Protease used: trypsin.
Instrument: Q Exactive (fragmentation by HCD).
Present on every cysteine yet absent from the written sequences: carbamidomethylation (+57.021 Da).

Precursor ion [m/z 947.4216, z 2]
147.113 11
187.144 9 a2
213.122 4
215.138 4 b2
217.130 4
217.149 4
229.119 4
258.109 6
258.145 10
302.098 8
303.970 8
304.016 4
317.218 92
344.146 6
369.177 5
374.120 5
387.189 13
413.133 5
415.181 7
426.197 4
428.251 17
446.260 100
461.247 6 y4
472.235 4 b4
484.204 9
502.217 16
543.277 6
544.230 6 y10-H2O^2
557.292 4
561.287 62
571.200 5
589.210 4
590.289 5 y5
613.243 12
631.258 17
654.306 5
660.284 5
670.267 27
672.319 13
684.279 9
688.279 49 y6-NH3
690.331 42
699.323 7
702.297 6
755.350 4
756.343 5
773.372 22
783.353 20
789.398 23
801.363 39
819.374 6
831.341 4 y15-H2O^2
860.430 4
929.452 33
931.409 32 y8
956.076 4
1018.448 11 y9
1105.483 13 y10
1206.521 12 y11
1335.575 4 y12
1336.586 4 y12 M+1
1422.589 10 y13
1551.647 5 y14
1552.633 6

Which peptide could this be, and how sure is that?
TLQESETSSPEDEGQTR, probability 99%

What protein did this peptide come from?
Bromodomain containing 7 (BRD7, A0A3Q1MKD4), residues 516 to 532.